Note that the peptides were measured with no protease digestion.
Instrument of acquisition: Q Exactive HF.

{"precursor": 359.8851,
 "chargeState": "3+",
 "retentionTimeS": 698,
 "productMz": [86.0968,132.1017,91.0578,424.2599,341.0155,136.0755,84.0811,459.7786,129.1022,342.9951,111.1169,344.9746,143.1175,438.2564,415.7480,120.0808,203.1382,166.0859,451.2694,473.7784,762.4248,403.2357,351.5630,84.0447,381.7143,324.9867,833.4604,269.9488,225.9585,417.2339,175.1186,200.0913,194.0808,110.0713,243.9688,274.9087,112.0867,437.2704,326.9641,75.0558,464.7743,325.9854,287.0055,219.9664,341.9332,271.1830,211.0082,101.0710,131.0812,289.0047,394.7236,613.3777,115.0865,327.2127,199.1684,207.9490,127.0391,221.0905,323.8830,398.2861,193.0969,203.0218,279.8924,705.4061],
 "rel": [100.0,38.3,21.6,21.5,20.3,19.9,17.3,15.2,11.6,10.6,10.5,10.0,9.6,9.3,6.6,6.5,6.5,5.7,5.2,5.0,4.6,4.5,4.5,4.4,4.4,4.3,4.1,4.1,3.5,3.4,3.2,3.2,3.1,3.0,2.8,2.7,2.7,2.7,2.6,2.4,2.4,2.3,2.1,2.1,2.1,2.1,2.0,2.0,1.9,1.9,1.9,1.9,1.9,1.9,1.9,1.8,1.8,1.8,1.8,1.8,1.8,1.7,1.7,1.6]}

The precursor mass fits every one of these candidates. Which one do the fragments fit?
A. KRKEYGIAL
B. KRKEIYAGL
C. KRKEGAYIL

The answer is KRKEYGIAL, option A. Matching the b and y ions to the spectrum gives 7 for A, 2 for B and 4 for C.

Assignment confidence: secure, 98%
Assigned peaks:
| m/z | ion |
|---|---|
| 84.0447 | imm(E-H2O) |
| 84.0811 | imm(K-NH3) |
| 86.0968 | imm(L/I) |
| 112.0867 | imm(R-NH3) |
| 132.1017 | y1 |
| 136.0755 | imm(Y) |
| 193.0969 | internal YG-CO |
| 203.1382 | y2 |
| 221.0905 | internal YG |
| 381.7143 | b6++ |
| 438.2564 | b7++ |
| 464.7743 | b8-H2O++ |
| 473.7784 | b8++ |
| 705.4061 | b5 |
| 762.4248 | b6 |